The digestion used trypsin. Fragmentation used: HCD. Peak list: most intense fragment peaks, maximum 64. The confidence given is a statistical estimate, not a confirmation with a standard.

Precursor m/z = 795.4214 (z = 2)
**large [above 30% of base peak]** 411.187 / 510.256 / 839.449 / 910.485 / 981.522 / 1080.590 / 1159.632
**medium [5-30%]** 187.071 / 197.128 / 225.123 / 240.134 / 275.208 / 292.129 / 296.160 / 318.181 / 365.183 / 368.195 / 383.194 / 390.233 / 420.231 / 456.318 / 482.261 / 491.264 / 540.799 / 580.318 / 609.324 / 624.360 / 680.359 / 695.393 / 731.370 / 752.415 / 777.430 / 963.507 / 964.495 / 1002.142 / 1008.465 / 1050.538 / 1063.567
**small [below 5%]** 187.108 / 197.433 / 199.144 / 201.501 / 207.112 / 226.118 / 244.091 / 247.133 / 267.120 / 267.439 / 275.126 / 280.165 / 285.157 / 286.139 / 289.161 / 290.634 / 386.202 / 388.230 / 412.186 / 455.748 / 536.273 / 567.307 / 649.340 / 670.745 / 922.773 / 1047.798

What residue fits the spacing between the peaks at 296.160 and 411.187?
Difference 115.027, in line with aspartate (D) (residue mass 115.027).

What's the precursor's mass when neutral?
Mass (neutral) 1588.828 Da, computed as (m/z − 1.00728) × 2.

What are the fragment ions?
y2 +NR = 289.161 | y3 +V = 388.230 | y5 +HV = 624.360 | y6 +A = 695.393 | y7 +G = 752.415 | y8 +S = 839.449 | y8++ = 420.231 | y9 +A = 910.485 | y9++ = 455.748 | y10 +A = 981.522 | y10++ = 491.264 | y11 +V = 1080.590 | y11++ = 540.799 | b2 +[Gln->pyro-Glu]-QI = 225.123 | b3 +A = 296.160 | b4 +D = 411.187 | b5 +V = 510.256 | b6 +V = 609.324 | b7 +A = 680.359 | y10-H2O = 963.507 | y10-NH3 = 964.495 | y10-H2O++ = 482.261 | y11-NH3 = 1063.567 | b2-H2O = 207.112 | a2 = 197.128 | a4 = 383.194 | AD internal = 187.071 | VV internal = 199.144 | ADV internal = 286.139

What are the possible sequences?
[Gln->pyro-Glu]-QIADVVAASGAHVVNR
How sure: 99%

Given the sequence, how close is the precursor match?
theoretical_mz=795.4234; error=-2.5 ppm.